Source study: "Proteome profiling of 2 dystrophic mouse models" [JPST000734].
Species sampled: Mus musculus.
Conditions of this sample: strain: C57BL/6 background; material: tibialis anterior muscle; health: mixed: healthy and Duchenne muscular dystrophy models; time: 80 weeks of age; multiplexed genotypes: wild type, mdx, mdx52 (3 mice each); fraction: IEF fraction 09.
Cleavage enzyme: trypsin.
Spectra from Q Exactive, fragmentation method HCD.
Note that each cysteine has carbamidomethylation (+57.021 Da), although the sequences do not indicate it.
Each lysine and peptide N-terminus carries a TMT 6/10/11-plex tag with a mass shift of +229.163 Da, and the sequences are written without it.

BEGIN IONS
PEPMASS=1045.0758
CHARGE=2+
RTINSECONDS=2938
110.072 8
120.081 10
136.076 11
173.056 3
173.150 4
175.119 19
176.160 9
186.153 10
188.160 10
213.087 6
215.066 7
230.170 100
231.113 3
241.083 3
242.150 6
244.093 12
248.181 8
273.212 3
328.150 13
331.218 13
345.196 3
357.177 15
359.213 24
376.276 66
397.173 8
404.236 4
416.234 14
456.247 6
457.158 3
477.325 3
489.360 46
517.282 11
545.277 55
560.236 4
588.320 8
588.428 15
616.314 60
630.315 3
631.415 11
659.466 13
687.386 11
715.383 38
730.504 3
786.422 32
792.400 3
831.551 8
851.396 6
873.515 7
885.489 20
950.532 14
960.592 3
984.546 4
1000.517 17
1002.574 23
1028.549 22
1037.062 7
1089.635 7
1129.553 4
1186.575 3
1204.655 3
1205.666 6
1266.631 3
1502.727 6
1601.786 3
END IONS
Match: EGEAVAVDEETAAVLK (prob. 0.99)
Calculated monoisotopic mass: 2088.1356 Da; Precursor error: +0.7 ppm; Matched intensity: 67%; Source protein: Arsenite methyltransferase (As3mt, Q91WU5); Location: 297-312; Organism: Mus musculus; Precursor neutral mass: 2088.137 Da
Assigned peaks: {"230.170": "cleaved tag", "242.150": "int AVA", "331.218": "a1", "357.177": "int GEAV", "359.213": "b1", "376.276": "y1", "416.234": "b2", "489.360": "y2", "517.282": "a3", "545.277": "b3", "588.320": "a4", "588.428": "y3", "616.314": "b4", "659.466": "y4", "687.386": "a5", "715.383": "b5", "730.504": "y5", "786.422": "b6", "831.551": "y6", "885.489": "b7", "960.592": "y7", "1000.517": "b8", "1089.635": "y8", "1129.553": "b9", "1204.655": "y9"}